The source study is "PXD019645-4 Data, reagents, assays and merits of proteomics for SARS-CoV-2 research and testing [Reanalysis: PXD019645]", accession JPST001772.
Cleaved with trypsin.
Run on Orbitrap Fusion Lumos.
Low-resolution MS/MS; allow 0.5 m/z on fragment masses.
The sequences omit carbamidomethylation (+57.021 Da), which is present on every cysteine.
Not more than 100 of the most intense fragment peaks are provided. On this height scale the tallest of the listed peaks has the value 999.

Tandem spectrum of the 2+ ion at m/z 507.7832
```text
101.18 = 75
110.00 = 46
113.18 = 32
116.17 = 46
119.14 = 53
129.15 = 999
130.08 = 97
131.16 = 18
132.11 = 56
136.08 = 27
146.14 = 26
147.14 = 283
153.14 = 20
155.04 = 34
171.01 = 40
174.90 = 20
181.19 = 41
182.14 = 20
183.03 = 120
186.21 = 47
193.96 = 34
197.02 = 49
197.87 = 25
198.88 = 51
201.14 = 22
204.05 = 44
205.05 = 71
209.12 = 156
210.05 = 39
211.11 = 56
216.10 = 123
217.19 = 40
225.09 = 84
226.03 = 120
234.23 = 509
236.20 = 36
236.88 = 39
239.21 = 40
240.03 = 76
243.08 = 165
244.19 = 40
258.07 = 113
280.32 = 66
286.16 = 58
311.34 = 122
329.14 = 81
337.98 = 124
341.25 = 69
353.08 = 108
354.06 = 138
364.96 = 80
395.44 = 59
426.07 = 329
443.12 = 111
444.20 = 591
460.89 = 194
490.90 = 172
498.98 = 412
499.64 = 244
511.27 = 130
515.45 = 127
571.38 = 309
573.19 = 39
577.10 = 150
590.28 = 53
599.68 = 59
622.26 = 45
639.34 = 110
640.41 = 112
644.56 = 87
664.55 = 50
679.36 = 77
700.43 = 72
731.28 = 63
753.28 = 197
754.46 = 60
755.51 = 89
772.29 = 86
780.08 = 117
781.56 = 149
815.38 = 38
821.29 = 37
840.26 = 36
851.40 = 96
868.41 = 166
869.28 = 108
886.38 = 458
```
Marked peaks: 147.14: y1, 234.23: y2, 444.20: y4, 515.45: y5, 644.56: y6, 772.29: y7, 886.38: y8, 243.08: b2, 571.38: b5, 781.56: b7, 868.41: b8, 129.15: y1-H2O, 216.10: y2-H2O, 755.51: y7-NH3, 225.09: b2-H2O, 226.03: b2-NH3, 353.08: b3-H2O, 354.06: b3-NH3, 851.40: b8-NH3, 101.18: a1, 498.98: precursor-H2O++, 869.28: b8 13C
Suggested sequence: KNQEAPISK
Assignment confidence: 0.99
Also possible: none
Modified residues: none
Elemental formula: C43H75N13O15
Monoisotopic mass: 1013.5506 Da
Share of listed intensity explained: 52%
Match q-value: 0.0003